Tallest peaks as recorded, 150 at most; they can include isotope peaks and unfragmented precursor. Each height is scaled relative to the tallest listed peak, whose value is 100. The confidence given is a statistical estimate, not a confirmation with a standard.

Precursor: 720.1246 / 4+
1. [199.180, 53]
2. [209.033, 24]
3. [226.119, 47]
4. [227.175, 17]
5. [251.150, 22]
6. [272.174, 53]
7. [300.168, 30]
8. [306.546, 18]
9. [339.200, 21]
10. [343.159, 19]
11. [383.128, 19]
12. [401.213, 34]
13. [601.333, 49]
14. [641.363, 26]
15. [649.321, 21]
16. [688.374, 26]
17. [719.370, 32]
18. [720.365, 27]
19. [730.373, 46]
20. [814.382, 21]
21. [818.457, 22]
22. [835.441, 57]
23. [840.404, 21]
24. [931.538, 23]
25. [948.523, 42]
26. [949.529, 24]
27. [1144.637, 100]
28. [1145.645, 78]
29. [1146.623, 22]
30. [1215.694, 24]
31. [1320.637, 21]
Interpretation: LWGEPLRPFHAEYHPVIFSAIQNR (90%)
PTMs: none
Chemical formula: C136H197N37O33
Precursor mass error: -6.3 ppm
Intensity explained: 47%
Protein match: Phytanoyl-CoA dioxygenase (NITMOv2_1349, A0A0K2GB10)
Location: 80-103
Taxon: Nitrospira moscoviensis
Measured neutral mass: 2876.469 Da
Residues the ladder does not order: L1-W2, G3-Y13, P15-V16, A20-R24
Peak assignments:
- 272.174: a(2)
- 300.168: b(2)
- 601.333: y(5)
- 641.363: y(11)(2+)
- 688.374: y(6)
- 835.441: y(7)
- 948.523: y(8)
- 949.529: y(8) M+1
- 1144.637: y(10)
- 1145.645: y(10) M+1

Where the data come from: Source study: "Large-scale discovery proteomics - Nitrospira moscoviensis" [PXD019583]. The sample was sourced from Nitrospira moscoviensis. Sample conditions: run type: fraction series; strain: M-1; genome: NZ_CP011801.1; material: cells; medium: NOB mineral salts medium with nitrite; setting: membrane bioreactor, steady state; extract: soluble protein fraction, high pH reversed-phase fractionated; fraction: high pH fraction 8. For digestion, trypsin was used. Spectra from Q Exactive.